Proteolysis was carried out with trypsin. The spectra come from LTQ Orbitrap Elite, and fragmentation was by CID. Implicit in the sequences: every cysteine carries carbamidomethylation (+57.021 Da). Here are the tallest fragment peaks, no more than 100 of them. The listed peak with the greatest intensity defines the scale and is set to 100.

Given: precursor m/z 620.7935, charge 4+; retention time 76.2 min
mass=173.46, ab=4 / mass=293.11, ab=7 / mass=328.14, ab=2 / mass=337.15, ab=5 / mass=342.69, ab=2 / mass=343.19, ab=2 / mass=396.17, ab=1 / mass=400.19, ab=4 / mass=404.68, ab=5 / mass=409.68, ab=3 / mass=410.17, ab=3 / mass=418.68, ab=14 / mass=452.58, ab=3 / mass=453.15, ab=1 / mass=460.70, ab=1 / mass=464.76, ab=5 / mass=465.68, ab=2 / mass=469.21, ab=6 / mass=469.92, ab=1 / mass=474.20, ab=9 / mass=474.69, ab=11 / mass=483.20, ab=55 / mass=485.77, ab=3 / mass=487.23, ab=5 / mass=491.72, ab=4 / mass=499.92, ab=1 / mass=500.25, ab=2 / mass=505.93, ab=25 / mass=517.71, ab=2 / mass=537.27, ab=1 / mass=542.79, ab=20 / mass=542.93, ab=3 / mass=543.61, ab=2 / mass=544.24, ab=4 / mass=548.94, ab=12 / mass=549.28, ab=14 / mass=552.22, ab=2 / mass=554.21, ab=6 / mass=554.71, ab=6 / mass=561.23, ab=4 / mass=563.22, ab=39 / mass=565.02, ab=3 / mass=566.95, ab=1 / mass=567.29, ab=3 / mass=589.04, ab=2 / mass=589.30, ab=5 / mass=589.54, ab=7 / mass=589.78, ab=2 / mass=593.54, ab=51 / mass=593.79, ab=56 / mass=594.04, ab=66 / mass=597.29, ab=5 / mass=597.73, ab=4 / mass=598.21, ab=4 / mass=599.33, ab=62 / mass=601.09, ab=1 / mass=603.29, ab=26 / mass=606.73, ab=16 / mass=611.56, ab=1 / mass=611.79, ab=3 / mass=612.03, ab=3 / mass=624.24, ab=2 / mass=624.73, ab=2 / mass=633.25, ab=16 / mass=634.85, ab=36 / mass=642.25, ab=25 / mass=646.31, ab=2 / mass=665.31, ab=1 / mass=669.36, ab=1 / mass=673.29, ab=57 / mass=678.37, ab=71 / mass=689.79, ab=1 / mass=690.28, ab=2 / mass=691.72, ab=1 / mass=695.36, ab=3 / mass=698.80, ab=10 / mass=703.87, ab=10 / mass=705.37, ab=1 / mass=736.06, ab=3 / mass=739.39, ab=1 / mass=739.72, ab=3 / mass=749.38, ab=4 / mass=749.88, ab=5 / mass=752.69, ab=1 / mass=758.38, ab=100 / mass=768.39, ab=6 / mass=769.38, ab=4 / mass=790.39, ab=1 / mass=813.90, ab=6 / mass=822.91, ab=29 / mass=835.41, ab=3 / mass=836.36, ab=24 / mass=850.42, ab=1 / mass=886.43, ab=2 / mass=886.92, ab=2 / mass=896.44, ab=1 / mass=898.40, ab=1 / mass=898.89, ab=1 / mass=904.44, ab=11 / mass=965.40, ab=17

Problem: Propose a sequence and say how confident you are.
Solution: RDQSGEYECSALNDVAAPDVRK
Reliability: 98%

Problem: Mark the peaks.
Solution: 293.11 is internal EY, 328.14 is b6-H2O^2, 337.15 is b6^2, 400.19 is b3, 409.68 is b7-H2O^2, 410.17 is b7-NH3^2, 418.68 is b7^2, 452.58 is y13^3, 453.15 is internal YEC, 474.20 is b8-H2O^2, 474.69 is b8-NH3^2, 483.20 is b8^2, 485.77 is y9^2, 487.23 is b4, 505.93 is y14^3, 542.79 is y10^2, 544.24 is b5, 548.94 is y15^3, 549.28 is y15^3 iso1, 554.21 is b9-H2O^2, 554.71 is b9-NH3^2, 563.22 is b9^2, 597.73 is b10-H2O^2, 599.33 is y11^2, 603.29 is y16^3, 606.73 is b10^2, 633.25 is b11-H2O^2, 634.85 is y12^2, 642.25 is b11^2, 646.31 is y17^3, 665.31 is y18^3, 669.36 is y13-H2O^2, 673.29 is b6, 678.37 is y13^2, 689.79 is b12-H2O^2, 690.28 is b12-NH3^2, 698.80 is b12^2, 749.38 is y14-H2O^2, 749.88 is y14-NH3^2, 758.38 is y14^2, 813.90 is y15-H2O^2, 822.91 is y15^2, 836.36 is b7, 904.44 is y16^2, 965.40 is b8

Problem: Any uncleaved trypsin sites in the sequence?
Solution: The chain stayed uncut after R1 and R21, which makes 2.